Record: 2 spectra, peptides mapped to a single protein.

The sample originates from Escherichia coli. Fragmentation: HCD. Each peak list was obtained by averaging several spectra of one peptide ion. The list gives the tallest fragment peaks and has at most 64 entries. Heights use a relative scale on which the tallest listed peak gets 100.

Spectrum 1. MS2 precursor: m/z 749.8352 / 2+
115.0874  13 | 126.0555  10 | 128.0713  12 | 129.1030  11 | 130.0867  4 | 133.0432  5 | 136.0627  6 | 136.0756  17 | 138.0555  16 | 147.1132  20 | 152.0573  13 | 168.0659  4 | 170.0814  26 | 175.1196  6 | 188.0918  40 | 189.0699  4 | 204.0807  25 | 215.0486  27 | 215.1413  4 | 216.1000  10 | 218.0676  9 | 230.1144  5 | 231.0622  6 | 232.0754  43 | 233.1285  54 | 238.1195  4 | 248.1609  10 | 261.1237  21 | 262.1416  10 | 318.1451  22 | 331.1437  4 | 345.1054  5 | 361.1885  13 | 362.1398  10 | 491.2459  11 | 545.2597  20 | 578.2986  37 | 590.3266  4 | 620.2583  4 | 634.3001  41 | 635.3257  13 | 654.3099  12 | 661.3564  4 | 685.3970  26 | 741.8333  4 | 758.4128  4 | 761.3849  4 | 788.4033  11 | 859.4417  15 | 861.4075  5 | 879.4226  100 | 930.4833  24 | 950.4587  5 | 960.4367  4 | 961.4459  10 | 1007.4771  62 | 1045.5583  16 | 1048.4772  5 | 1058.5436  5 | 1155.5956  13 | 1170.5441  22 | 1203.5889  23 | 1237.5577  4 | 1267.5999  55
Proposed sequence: AC(+57.02)PYGAPQYNETK, 99%
Assignments:
- 879.4226: y7+
- 1007.4771: y9+
- 1267.5999: y11+
- 233.1285: int(PY-CO)
- 232.0754: b2+
- 634.3001: y11++
- 204.0807: a2+
- 1170.5441: y10+
- 318.1451: int(PYG)
- 261.1237: int(PY)
- 147.1132: y1+
- 136.0756: imm. Y
- 654.3099: y5+
- 491.2459: y4+
- 129.1030: y1-H2O+
- 248.1609: y2+
- 950.4587: y8+
- 133.0432: imm. C(cam)
- 861.4075: y7-H2O+
- 130.0867: y1-NH3+

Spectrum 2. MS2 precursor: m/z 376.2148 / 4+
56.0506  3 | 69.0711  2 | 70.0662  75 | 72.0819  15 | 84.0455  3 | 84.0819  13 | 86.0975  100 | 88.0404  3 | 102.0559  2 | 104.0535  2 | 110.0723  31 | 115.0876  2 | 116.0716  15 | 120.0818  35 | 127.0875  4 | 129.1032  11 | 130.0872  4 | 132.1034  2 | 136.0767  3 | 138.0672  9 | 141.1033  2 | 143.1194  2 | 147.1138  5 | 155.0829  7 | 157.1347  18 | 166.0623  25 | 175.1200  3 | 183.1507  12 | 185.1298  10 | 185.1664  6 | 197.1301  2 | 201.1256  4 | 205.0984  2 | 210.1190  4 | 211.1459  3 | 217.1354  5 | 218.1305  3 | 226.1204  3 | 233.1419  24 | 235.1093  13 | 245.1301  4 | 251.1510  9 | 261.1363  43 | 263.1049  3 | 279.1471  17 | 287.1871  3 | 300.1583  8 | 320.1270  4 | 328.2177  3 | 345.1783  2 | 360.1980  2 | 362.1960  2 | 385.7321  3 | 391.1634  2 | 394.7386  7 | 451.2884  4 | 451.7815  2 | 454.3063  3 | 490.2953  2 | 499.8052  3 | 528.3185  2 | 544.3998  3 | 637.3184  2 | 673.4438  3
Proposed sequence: ALDFGPIDELRKK, 99%
Assignments:
- 86.0975: imm. L/I
- 70.0662: imm. P
- 120.0818: imm. F
- 157.1347: a2+
- 84.0819: imm. K-NH3
- 235.1093: int(DF-CO)
- 183.1507: int(PI-CO)
- 129.1032: y1-H2O+
- 185.1298: b2+
- 300.1583: b3+
- 155.0829: int(GP)
- 394.7386: y6++
- 147.1138: y1+
- 451.2884: y7++
- 127.0875: int(GP-CO)
- 320.1270: int(DFG)
- 130.0872: y1-NH3+
- 673.4438: y5+
- 544.3998: y4+
- 88.0404: imm. D
- 84.0455: imm. E-H2O
- 263.1049: int(DF)
- 499.8052: y8++
- 385.7321: y6-H2O++
- 211.1459: int(PI)
- 328.2177: y5-H2O++
- 528.3185: y9++
- 102.0559: imm. E
- 205.0984: int(FG)

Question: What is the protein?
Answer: Anaerobic dimethyl sulfoxide reductase chain B (dmsB, P18776).

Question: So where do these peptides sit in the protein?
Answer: ACPYGAPQYNETK (108-120), ALDFGPIDELRKK (149-161).

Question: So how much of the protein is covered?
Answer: Sequence coverage: 26/205 residues, 13%.